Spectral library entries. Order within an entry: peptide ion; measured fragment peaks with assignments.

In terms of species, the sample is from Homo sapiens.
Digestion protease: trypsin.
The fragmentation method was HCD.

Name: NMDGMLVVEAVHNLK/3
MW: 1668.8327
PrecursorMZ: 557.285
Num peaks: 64
102.055 23 E immonium
104.053 79 M immonium
110.071 36 H immonium
120.081 56
125.071 12
129.102 89 y1-H2O
130.065 40
130.086 21 y1-NH3
133.043 10
136.075 45
143.117 17
147.112 32 y1
153.065 27
159.059 11
159.091 18
159.112 30
170.060 10
170.092 100
171.112 24
171.148 27
173.128 15
175.119 25
185.164 29
187.107 20
189.068 11
199.143 13
201.068 11
201.123 20
213.159 16
216.097 29
218.095 49 a2
229.064 16 b2-NH3
229.117 15
246.089 18 b2
252.109 11
302.153 16 int(GML)
304.095 62 int(MDG)
315.166 11
327.063 11
369.120 13
374.239 20 y3
417.179 27 int(DGML)
445.120 12
455.260 15 y8 2+
504.794 11 y9 2+
511.298 42 y4
561.327 24
595.357 12
600.384 14
610.365 20 y5
660.383 11
681.403 33 y6
687.419 16
701.410 12
713.476 10
714.456 12
763.408 10
800.497 19
809.451 22
810.444 63 y7
842.507 14
909.513 81 y8
1008.583 37 y9
1121.662 14 y10
Est. probability: 0.99

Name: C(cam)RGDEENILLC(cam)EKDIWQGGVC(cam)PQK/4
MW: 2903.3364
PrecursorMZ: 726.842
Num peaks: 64
101.071 23 Q immonium
102.055 10 E immonium
104.053 13
110.072 26
120.081 70
129.102 69 y1-H2O
130.065 39
130.086 10 y1-NH3
133.043 23 a1
136.075 17
143.118 11
147.112 24 y1
159.091 100 W immonium
169.133 9
170.060 11
175.119 16
187.086 9
197.128 9
199.180 11
201.124 9
226.118 28 int(PQ)
240.134 11
244.165 9
258.143 9 y2-NH3
274.120 8 int(LC(cam))
298.117 8
320.123 9
372.223 75 y3
428.209 9
431.161 21 b7 2+
465.193 8
473.704 8
487.703 30 b8 2+
489.188 10 b4
499.297 13
532.255 31 y4
558.322 8
618.222 12 b5
642.303 12
646.280 23
688.343 19 y6
745.365 100 y7
747.261 20
759.371 21
773.376 12
809.456 11
852.897 23 y14 2+
856.398 27 y8-NH3
858.385 9
861.312 96 b7
866.887 42 b14 2+
873.429 26 y8
875.416 12
909.428 28 y15 2+
923.428 26 b15 2+
946.402 24 a8
960.414 9
965.980 14 y16 2+
974.397 57 b8
1023.484 9
1059.504 22 y9
1087.485 28 b9
1172.594 9 y10
1200.564 15 b10
Est. probability: 0.99

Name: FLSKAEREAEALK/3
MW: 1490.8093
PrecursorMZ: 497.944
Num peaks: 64
101.071 3
102.055 8 E immonium
103.055 3
110.072 6
120.081 100 F immonium
129.102 62 y1-H2O
130.087 28 y1-NH3
136.076 15
143.118 3
147.113 29 y1
155.082 4
171.059 25
173.129 3 int(LS-CO)
175.119 10
199.180 5
201.123 3 int(LS)
216.134 5 int(SK)
233.165 46 a2
244.165 4
254.150 3
260.197 6 y2
261.159 10 b2
331.233 6 y3
368.707 3
377.217 8
411.226 3 y11 3+
432.738 11
448.919 3 y12 3+
451.222 3
472.279 3
486.744 8
507.764 3
508.772 8 y9 2+
526.273 5
529.288 5
543.284 6
547.323 7 b5
567.309 3
572.823 7 y10 2+
573.318 3
581.303 5 b10 2+
607.330 3 y11-H2O 2+
607.817 4 b11-H2O 2+
616.336 49 y11 2+
664.366 14
672.876 14 y12 2+
682.359 5
686.312 3
705.382 3
757.346 4
834.431 3
864.466 3
870.429 4
885.447 3
901.437 8
945.490 3 y8
972.478 14
998.517 3 y9-H2O
1014.519 2
1016.539 5 y9
1057.567 6
1058.552 3
1085.557 12
1232.612 3
Est. probability: 0.99

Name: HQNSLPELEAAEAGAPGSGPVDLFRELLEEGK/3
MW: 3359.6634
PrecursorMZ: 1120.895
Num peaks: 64
110.072 65 H immonium
129.102 20 y1-H2O
155.093 22
201.087 14 int(EA)
204.134 30 y2
221.103 15
227.103 31 int(PE)
243.134 11 int(EL)
248.114 26 b2-H2O
249.098 59 b2-NH3
266.125 69 b2
312.128 12
315.166 37 y3-H2O
333.177 28 y3
340.187 24 int(LPE)
345.129 21
362.156 30 b3-H2O
380.162 15
444.207 15 y4-H2O
449.188 23 b4-H2O
460.237 11 b8 2+
462.219 30 y4
467.200 17 b4
469.229 40 int(PELE)
524.756 27 b9 2+
534.279 19
540.265 20 int(PELEA)
545.248 14
551.768 11
552.289 19 y9-NH3 2+
560.275 36 b10 2+
562.273 100 b5-H2O
575.304 25 y5
580.283 84 b5
595.794 19 b11 2+
610.282 19
611.302 15 int(PELEAA)
617.345 31 y10 2+
660.310 11 b12 2+
740.347 21
806.378 30 b7
919.457 18 b8
921.984 77 y17 2+
939.442 14
986.008 16 y19 2+
1021.531 18 y20 2+
1048.507 25 b9
1109.554 15
1157.088 12 y23 2+
1190.580 12 b11
1233.683 38 y10
1278.147 11 y25 2+
1319.627 14 b12
1348.705 13 y11
1382.711 13
1390.701 11
1391.201 61 y27 2+
1448.719 14
1491.762 15
1518.715 32 b15
1548.280 20 y30 2+
1601.852 12 y14
1639.849 13
1842.962 63 y17
Est. probability: 0.99

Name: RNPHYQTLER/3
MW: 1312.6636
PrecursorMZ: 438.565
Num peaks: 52
110.072 29 H immonium
120.082 3
129.103 7
130.051 2
136.077 55 Y immonium
143.119 28
147.112 4
150.512 3
152.487 3
167.974 2
171.114 15
175.120 16 y1
181.098 3
239.118 7
239.140 100
243.627 3
253.137 30 b4 2+
271.154 5 b2
278.156 8
284.012 6
292.132 6 int(YQ)
304.164 4 y2
305.994 4
308.943 17
318.178 5
324.940 8
326.953 16
334.671 6 b5 2+
342.952 4
344.963 5
363.191 5
368.207 8 b3
372.069 5
384.326 4
398.699 21 b6 2+
408.569 5
417.245 7 y3
432.886 8 precursor-NH3 3+
477.270 6 a4
480.214 9
505.267 81 b4
518.298 60 y4
608.279 8
628.343 9 y5-H2O
629.332 22 y5-NH3
646.354 50 y5
668.336 6 b5
707.344 37
809.418 40 y6
857.794 6
943.613 6
1090.060 5
Est. probability: 0.99